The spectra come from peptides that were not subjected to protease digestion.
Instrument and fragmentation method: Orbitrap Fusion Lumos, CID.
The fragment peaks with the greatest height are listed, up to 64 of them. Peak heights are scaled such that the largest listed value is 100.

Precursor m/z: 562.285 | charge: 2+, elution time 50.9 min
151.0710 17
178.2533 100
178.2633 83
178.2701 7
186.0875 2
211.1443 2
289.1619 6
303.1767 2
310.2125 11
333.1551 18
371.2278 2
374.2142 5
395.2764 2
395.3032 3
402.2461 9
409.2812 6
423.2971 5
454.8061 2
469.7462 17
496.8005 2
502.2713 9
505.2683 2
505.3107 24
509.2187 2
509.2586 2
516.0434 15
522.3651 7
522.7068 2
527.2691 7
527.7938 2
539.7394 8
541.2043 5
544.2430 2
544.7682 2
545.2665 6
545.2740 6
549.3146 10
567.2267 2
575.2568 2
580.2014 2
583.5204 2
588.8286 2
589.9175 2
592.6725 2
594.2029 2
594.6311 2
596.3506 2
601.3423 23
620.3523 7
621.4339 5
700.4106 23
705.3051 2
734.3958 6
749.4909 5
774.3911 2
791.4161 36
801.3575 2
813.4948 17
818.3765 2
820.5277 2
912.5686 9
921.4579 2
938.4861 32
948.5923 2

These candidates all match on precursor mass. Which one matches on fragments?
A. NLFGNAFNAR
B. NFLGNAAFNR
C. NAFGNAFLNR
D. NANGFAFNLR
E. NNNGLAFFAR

Candidate C, NAFGNAFLNR.

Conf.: 0.99
What each peak is: 186.0875: b2; 289.1619: y2; 333.1551: b3; 402.2461: y3; 469.7462: y8^2+; 505.2683: y9^2+; 549.3146: y4; 575.2568: b6; 620.3523: y5; 705.3051: b7-NH3; 734.3958: y6; 774.3911: y7-NH3; 791.4161: y7; 818.3765: b8-NH3; 921.4579: y8-NH3; 938.4861: y8
Probable second peptide in the scan: IPVLVVQAQR, charge 2, m/z 561.85; its peaks: 211.1443: b2; 303.1767: y2; 310.2125: b3; 374.2142: y3; 423.2971: b4; 502.2713: y4; 522.3651: b5; 601.3423: y5; 621.4339: b6; 700.4106: y6; 749.4909: b7; 813.4948: y7; 820.5277: b8; 912.5686: y8; 948.5923: b9